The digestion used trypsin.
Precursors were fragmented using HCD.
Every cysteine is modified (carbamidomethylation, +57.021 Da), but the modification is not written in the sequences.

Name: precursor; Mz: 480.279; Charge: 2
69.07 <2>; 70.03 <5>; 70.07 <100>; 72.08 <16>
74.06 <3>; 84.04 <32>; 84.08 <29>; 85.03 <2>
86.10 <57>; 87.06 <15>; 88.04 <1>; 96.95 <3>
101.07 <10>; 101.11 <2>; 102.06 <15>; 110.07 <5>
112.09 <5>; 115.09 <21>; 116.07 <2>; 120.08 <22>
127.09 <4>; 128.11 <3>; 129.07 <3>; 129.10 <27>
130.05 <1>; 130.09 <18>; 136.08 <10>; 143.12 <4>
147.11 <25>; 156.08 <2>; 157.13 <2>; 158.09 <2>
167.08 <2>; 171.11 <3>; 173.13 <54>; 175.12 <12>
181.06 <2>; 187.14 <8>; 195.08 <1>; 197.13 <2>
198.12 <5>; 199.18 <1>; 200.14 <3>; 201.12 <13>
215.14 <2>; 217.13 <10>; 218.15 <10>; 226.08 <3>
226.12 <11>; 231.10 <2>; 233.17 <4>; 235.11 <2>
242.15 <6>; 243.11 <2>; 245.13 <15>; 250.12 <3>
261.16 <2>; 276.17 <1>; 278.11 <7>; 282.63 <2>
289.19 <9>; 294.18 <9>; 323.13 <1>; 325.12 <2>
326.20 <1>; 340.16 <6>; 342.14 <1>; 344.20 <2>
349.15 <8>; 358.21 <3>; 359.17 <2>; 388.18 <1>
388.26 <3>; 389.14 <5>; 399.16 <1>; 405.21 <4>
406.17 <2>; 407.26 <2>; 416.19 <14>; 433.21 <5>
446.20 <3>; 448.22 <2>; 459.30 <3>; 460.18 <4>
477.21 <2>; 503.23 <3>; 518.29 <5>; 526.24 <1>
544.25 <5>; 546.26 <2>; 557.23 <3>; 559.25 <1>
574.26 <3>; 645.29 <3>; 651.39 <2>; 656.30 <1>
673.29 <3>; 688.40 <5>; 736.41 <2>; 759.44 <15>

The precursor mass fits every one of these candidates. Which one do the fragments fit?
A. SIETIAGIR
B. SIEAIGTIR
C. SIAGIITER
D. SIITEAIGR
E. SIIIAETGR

Candidate C, SIAGIITER. Matched b and y ions: 3 for A, 3 for B, 6 for C, 3 for D and 3 for E.

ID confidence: 0.98
Labelled peaks: L/I immonium (86.10) | a(2) (173.13) | E-H2O immonium (84.04) | E immonium (102.06) | y(7) (759.44) | b(2) (201.12) | y(1) (175.12) | internal-IAG (242.15) | y(6) (688.40) | y(4) (518.29) | R-NH3 immonium (112.09) | y(3) (405.21) | T immonium (74.06) | y(1)-NH3 (158.09) | y(3)-NH3 (388.18)